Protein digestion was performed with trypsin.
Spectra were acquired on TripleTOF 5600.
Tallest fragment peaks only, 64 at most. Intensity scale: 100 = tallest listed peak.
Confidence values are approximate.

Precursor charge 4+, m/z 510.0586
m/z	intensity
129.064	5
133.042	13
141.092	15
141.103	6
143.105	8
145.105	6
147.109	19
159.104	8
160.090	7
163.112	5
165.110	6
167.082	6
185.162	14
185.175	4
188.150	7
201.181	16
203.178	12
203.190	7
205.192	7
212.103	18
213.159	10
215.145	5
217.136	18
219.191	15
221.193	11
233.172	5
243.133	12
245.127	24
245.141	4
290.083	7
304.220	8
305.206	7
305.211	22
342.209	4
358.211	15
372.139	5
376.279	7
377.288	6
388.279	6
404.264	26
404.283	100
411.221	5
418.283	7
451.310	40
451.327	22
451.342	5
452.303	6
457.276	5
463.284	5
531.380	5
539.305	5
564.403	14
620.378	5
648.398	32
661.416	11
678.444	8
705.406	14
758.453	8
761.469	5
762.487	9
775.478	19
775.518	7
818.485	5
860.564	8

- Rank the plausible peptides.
  (+304.21)-VPFLVLEC(+57.02)PNLK(+304.21)
Certainty: 99%
Could also be: none in contention

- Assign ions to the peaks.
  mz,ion
451.310,y(1)
564.403,y(2)
678.444,y(3)
404.283,b(1)
648.398,b(3)
860.564,b(5)
661.416,y(3)-NH3
376.279,a(1)
358.211,int(PFL)
133.042,immonium C(cam)
305.211,intact tag

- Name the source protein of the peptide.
  Oligosaccharyltransferase complex subunit OSTC (Ostc, Q78XF5), residues 7 to 18.